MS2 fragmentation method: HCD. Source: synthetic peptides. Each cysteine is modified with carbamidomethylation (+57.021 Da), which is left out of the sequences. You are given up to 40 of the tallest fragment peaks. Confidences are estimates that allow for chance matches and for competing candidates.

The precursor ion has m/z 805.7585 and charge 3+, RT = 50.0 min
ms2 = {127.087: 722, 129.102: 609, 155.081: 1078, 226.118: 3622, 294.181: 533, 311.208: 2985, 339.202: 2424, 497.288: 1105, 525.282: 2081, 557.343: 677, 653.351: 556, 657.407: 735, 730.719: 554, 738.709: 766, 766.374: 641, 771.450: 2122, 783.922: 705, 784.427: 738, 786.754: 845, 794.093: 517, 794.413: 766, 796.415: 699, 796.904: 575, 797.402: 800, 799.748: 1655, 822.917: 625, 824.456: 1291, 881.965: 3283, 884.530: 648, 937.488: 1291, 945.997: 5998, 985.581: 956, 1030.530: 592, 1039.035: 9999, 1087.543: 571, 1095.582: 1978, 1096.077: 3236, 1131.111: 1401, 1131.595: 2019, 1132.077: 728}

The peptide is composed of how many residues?
21 amino acid residues.

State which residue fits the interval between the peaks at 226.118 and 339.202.
The gap equals 113.084 and corresponds to leucine or isoleucine (L/I), which has a residue mass of 113.084.

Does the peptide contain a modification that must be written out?
No reportable modification.

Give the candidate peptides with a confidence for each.
GPALWQDNFCLKTLNGIQLAR
Probability correct: 0.99

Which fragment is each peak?
657.407,y6
771.450,y7
884.530,y8
985.581,y9
557.343,y10++
824.456,y14++
881.965,y15++
945.997,y16++
1039.035,y17++
1095.582,y18++
730.719,y18+++
1131.111,y19++
786.754,y20+++
155.081,b2
226.118,b3
339.202,b4
525.282,b5
653.351,b6
766.374,b13++
822.917,b14++
937.488,y16-NH3++
1030.530,y17-NH3++
127.087,a2
311.208,a4
497.288,a5
799.748,parent-H2O+++
1096.077,y18++ isotope